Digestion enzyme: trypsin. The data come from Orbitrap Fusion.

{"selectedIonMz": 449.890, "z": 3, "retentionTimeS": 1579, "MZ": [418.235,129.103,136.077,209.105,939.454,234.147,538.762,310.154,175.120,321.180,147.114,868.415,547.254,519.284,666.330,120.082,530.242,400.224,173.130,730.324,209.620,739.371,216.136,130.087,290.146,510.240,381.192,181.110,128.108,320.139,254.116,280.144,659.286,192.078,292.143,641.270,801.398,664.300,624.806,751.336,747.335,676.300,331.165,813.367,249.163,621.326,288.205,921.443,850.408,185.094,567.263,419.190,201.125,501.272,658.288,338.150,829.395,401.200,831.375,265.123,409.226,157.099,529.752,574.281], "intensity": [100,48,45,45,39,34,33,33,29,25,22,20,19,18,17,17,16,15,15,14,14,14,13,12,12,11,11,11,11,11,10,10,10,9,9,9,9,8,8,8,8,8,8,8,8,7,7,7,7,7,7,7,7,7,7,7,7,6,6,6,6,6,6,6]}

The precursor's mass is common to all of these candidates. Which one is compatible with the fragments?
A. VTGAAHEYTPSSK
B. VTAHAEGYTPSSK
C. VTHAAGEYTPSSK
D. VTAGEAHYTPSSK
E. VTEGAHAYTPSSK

Option B.

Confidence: very high, 99%
Ions assigned: y4 (418.24), y1-H2O (129.10), Imm-Y (136.08), AH internal (209.11), y9 (939.45), y2 (234.15), y10^2 (538.76), TAH internal (310.15), y3 (321.18), y1 (147.11), y8 (868.42), y5 (519.28), b7 (666.33), y10-NH3^2 (530.24), y4-H2O (400.22), a2 (173.13), y4^2 (209.62), y7 (739.37), y2-H2O (216.14), y1-NH3 (130.09), TAHA internal (381.19), AH-CO internal (181.11), HAE-H2O internal (320.14), AHA internal (280.14), TAH-H2O internal (292.14), a8 (801.40), y12^2 (624.81), y9-H2O (921.44), y8-H2O (850.41), PS internal (185.09), b2 (201.13), y5-H2O (501.27), HAE internal (338.15), b8 (829.40), YT internal (265.12), b4 (409.23), PS-CO internal (157.10), y10-H2O^2 (529.75), y11^2 (574.28)